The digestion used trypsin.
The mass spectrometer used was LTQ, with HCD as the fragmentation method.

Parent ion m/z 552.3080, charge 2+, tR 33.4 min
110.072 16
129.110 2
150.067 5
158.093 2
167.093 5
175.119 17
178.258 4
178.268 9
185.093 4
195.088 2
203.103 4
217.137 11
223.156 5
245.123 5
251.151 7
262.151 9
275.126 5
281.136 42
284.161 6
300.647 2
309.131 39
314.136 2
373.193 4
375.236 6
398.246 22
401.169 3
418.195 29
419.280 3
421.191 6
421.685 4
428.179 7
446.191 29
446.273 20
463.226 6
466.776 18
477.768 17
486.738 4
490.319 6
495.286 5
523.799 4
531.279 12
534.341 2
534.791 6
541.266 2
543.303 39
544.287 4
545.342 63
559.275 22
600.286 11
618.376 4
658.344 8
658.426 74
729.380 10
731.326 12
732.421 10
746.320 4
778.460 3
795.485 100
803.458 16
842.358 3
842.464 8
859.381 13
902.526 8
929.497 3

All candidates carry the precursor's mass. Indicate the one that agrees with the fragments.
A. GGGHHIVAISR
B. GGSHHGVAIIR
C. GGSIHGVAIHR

The peptide is GGGHHIVAISR (A). Matched b and y ions per candidate: 18 for A, 5 for B and 5 for C.

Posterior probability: 0.99
Ion assignments:
mz,ion
175.119,y1
262.151,y2
375.236,y3
446.273,y4
545.342,y5
658.426,y6
795.485,y7
398.246,y7 2+
466.776,y8 2+
495.286,y9 2+
523.799,y10 2+
309.131,b4
446.191,b5
559.275,b6
658.344,b7
729.380,b8
842.464,b9
929.497,b10
158.093,y1-NH3
245.123,y2-NH3
778.460,y7-NH3
428.179,b5-H2O
541.266,b6-H2O
281.136,a4
418.195,a5
531.279,a6
543.303,precursor-H2O 2+
167.093,internal-GH-CO
195.088,internal-GH
223.156,internal-HI-CO
251.151,internal-HI
275.126,internal-HH
110.072,imm H
Looks chimeric with: MLQMHSNSR (2+), giving b3 373.193, y4 463.226, y5 600.286, y6 731.326, y7 859.381